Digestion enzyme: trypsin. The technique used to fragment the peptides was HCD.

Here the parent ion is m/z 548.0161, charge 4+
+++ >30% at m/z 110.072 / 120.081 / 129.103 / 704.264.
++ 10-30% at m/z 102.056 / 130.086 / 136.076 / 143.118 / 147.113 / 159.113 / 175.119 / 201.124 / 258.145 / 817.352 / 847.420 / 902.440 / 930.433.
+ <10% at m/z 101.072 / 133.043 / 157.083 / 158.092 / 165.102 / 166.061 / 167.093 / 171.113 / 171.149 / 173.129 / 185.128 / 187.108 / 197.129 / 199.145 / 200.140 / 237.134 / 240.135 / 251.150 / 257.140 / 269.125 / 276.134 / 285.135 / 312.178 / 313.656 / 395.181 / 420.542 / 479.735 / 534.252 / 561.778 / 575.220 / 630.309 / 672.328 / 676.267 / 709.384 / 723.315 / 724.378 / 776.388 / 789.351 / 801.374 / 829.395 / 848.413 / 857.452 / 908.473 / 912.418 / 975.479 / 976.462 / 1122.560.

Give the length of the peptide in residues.
Its length is 17 residues.

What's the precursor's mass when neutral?
The value is 2188.035 Da, the product of (m/z − 1.00728) and 4.

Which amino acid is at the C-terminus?
That is lysine (K).

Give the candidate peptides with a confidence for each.
1. ERC(cam)EELLHFQASQREEK | secure, 99%

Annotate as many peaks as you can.
imm Q 101.072
a1 102.056
imm H 110.072
imm F 120.081
y1-H2O 129.103
y1-NH3 130.086
imm C(cam) 133.043
y1 147.113
LH internal 251.150
HF-CO internal 257.140
y2-H2O 258.145
b2-NH3 269.125
FQ internal 276.134
HF internal 285.135
y10^3 420.542
y8-NH3^2 479.735
b8^2 534.252
y9^2 561.778
b4 575.220
y10^2 630.309
y5-NH3 672.328
a5 676.267
b5 704.264
y6 776.388
a6 789.351
b6 817.352
y7 847.420
a7 902.440
b7-H2O 912.418
b7 930.433
y8 975.479
y9 1122.560

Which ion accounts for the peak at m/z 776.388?
The ion observed at m/z 776.388 is y6. It represents the last 6 residues (SQREEK), charge 1+.

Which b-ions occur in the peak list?
b4, b5, b6, b7 and b8.